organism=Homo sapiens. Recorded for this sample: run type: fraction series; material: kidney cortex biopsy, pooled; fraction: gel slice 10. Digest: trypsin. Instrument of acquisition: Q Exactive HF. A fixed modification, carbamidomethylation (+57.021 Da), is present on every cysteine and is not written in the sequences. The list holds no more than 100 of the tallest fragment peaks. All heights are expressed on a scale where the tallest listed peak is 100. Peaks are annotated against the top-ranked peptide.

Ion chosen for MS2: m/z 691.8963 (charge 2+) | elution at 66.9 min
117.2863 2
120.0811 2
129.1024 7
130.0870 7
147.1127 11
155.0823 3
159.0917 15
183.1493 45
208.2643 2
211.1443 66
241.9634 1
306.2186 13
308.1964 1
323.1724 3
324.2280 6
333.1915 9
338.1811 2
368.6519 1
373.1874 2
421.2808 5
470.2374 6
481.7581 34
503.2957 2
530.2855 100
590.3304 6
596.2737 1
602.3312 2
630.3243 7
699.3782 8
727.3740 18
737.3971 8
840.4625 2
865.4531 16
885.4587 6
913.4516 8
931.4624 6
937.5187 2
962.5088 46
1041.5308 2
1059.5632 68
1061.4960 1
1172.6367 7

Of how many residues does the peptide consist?
13 residues.

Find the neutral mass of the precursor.
1381.778 Da [(m/z − 1.00728) × 2].

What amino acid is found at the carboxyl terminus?
K, that is, lysine.

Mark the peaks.
immonium F 120.0811, y1-H2O 129.1024, y1-NH3 130.0870, y1 147.1127, PG internal 155.0823, immonium W 159.0917, a2 183.1493, b2 211.1443, b3-H2O 306.2186, PLP internal 308.1964, PPGA internal 323.1724, b3 324.2280, y2 333.1915, PGAF internal 373.1874, b4 421.2808, PPGAF internal 470.2374, y9++ 481.7581, y4 503.2957, y10++ 530.2855, y5 590.3304, y6 737.3971, y8 865.4531, b10 937.5187, y9 962.5088, y10 1059.5632, y11 1172.6367

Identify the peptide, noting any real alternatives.
LPLPPGAFSGLWK
Confidence: high

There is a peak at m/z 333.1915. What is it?
For m/z 333.1915, the assignment is y2: the last 2 residues (WK), charge 1+.

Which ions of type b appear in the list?
b2, b3, b4 and b10.